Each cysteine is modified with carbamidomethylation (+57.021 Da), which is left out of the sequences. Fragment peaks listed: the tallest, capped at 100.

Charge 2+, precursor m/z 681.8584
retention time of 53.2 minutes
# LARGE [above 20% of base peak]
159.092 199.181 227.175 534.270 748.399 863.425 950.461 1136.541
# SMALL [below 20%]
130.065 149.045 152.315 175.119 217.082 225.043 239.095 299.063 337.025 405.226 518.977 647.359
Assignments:
y1 +R: 175.119
y3 +MV: 405.226
y4 +E: 534.270
y5 +I: 647.359
y6 +T: 748.399
y7 +D: 863.425
y8 +S: 950.461
y9 +W: 1136.541
b2 +LL: 227.175
a2: 199.181
int DT: 217.082
imm. W: 159.092
Best match: LLWSDTIEMVR (near certain, 99%)
Calculated mass: 1361.7013 Da; Precursor error: +0.7 ppm; Backbone bonds with an ion: 8 of 10; Organism: Homo sapiens

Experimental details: The origin of the sample is Homo sapiens. Fragmentation = HCD.